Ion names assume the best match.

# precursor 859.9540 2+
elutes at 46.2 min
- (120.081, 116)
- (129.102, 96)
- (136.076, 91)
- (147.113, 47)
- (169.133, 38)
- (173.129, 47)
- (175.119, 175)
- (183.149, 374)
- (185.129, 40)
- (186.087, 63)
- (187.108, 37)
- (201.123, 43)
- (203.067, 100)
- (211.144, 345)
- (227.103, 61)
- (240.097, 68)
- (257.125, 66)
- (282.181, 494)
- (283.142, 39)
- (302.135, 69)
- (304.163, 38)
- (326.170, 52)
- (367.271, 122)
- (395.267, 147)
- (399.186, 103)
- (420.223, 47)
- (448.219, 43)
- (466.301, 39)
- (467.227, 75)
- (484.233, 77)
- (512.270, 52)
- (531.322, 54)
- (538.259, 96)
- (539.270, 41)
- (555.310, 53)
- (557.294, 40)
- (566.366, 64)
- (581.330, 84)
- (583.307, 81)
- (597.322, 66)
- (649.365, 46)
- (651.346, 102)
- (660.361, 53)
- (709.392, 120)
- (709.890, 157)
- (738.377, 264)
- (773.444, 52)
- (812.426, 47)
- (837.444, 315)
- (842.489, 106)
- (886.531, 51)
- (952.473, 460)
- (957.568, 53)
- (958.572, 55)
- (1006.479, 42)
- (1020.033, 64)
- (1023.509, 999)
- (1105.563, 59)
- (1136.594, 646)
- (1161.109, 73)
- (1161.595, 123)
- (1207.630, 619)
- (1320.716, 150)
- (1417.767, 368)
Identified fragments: 175.12 y1+ +R | 304.16 y2+ +E | 467.23 y3+ +Y | 538.26 y4+ +A | 651.35 y5+ +L | 738.38 y6+ +S | 837.44 y7+ +V | 952.47 y8+ +D | 1023.51 y9+ +A | 1136.59 y10+ +I | 1207.63 y11+ +A | 1320.72 y12+ +L | 1417.77 y13+ +P | 709.39 y13++ | 203.07 b2+ +SD | 302.14 b3+ +V | 399.19 b4+ +P | 512.27 b5+ +L | 583.31 b6+ +A | 1006.48 y9-NH3+ | 555.31 a6+ | 173.13 int(SL-CO) | 183.15 int(PL-CO) | 185.13 int(LA) | 187.11 int(VS) | 201.12 int(SL) | 211.14 int(PL) | 282.18 int(PLA) | 395.27 int(PLAI) | 466.30 int(PLAIA) | 581.33 int(PLAIAD) | 136.08 immonium Y | 709.89 y13++ isotope
Leading candidate: SDVPLAIADVSLAYER (confidence 0.99)
Modifications: none | Formula: C76H123N19O26 | Monoisotopic mass: 1717.8887 Da | Precursor error: +2.8 ppm | Intensity explained: 77% | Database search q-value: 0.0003

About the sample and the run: Peptides were generated by digestion with trypsin. Instrument and fragmentation method: Orbitrap Fusion, HCD.